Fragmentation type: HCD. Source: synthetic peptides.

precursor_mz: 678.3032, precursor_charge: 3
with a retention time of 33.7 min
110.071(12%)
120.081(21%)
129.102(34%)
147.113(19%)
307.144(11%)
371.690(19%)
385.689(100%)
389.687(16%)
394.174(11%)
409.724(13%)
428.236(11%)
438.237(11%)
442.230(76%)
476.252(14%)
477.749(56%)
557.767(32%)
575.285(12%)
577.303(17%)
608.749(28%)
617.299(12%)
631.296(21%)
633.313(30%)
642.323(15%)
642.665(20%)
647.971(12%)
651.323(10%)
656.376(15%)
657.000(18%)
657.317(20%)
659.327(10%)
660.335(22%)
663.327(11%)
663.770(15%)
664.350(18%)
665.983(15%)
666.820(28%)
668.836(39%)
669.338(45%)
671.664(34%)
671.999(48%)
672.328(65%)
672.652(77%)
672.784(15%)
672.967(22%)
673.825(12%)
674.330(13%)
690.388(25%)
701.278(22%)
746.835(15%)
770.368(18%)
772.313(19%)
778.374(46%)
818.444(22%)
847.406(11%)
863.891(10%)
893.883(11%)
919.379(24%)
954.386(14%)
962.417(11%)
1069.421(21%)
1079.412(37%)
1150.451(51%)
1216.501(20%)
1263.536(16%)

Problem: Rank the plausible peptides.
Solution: ARGNAYHLAC(cam)FAC(cam)FSC(cam)K
Conf.: 0.99

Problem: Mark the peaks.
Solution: b(7)^2 (385.69), b(8)^2 (442.23), b(9)^2 (477.75), y(9) (1150.45), y(8) (1079.41), y(1)-H2O (129.10), b(10)^2 (557.77), b(6) (633.31), b(12)^2 (666.82), y(7) (919.38), y(5) (701.28), b(11)^2 (631.30), F immonium (120.08), y(6) (772.31), y(1) (147.11), b(7) (770.37), y(10) (1263.54), b(13)^2 (746.84), H immonium (110.07), y(2) (307.14), y(3) (394.17), b(15)^2 (863.89)

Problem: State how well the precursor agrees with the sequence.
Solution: Calc. m/z 678.3028, error +0.6 ppm.

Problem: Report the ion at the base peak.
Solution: m/z 385.689 is identified as b(7)^2, representing the first 7 residues (ARGNAYH), charge 2+.